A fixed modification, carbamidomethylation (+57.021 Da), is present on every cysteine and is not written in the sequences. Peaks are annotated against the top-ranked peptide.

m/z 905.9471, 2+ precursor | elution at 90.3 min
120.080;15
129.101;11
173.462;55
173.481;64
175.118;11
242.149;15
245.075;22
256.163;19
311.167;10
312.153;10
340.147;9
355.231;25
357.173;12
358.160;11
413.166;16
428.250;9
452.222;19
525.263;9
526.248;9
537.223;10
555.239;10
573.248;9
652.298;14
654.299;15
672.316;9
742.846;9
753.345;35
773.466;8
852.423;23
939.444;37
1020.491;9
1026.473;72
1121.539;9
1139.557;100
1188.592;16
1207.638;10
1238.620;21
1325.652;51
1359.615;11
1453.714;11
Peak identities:
175.118: y1
452.222: y3
652.298: y5
753.345: y6
852.423: y7
939.444: y8
1026.473: y9
1139.557: y10
1238.620: y11
1325.652: y12
1453.714: y13
245.075: b2
358.160: b3
573.248: b5
672.316: b6
1121.539: y10-H2O
340.147: b3-H2O
555.239: b5-H2O
654.299: b6-H2O
242.149: IQ internal
357.173: DIQ internal
Possible identities:
  EDIQSVLSSVTAEYNR 0.99
Modifications: none
Molecular formula: C76H123N21O30
Calculated monoisotopic mass: 1809.8745 Da
Mass error: +2.9 ppm
Bond coverage: 12 of 15
Precursor neutral mass: 1809.880 Da

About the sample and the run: The sample was sourced from Labeo rohita. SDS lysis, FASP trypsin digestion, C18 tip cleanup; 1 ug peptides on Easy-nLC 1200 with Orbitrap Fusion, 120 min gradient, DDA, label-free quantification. Recorded for this sample: material: intestine tissue; treatment: vehicle (PBS injection); time: 48 hours post infection. Protease: trypsin. Mass spectrometer Orbitrap Fusion, fragmentation HCD.